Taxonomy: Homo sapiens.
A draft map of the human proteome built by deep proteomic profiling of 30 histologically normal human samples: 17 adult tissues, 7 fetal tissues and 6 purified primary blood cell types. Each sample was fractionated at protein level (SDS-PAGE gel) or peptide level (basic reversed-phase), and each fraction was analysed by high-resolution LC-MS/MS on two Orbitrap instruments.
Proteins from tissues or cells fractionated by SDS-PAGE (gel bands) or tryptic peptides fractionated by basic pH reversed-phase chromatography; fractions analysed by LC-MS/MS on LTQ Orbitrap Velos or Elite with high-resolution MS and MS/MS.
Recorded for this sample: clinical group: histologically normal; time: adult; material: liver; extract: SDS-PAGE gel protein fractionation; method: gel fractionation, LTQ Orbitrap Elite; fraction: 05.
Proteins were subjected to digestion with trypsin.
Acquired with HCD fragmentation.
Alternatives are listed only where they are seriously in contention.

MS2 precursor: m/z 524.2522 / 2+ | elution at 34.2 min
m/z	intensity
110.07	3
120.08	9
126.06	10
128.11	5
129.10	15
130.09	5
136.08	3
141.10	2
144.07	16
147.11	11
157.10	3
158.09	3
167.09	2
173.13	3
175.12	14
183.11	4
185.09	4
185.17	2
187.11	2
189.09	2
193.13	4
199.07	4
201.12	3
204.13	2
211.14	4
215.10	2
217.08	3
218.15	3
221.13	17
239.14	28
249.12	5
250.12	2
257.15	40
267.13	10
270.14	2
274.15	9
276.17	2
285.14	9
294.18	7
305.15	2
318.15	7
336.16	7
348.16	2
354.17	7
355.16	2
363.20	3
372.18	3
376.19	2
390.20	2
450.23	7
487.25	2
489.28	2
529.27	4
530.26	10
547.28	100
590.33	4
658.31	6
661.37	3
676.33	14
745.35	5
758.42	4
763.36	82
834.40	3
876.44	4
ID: (+42.01)-ELSEPSSTR
Estimated confidence: 0.99
Modified residues: acetylation on the N-terminus; Molecular formula: C42H70N12O19; Monoisotopic mass: 1046.4880 Da; Precursor mass error: +1.7 ppm; Intensity explained: 66%; Organism: Homo sapiens; Order taken from the database: none
Assigned peaks: 144.07: a1 | 157.10: int(PS-CO) | 158.09: y1-NH3 | 173.13: int(LS-CO) | 175.12: y1 | 183.11: int(LS-H2O) | 185.09: int(PS) | 189.09: int(ST) | 199.07: int(SE-H2O) | 201.12: int(LS) | 217.08: int(SE) | 257.15: a2 | 267.13: b2-H2O | 274.15: y5 2+ | 276.17: y2 | 285.14: b2 | 354.17: b3-H2O | 363.20: y3 | 372.18: b3 | 450.23: y4 | 529.27: y5-H2O | 530.26: y5-NH3 | 547.28: y5 | 658.31: y6-H2O | 676.33: y6 | 745.35: y7-H2O | 763.36: y7 | 876.44: y8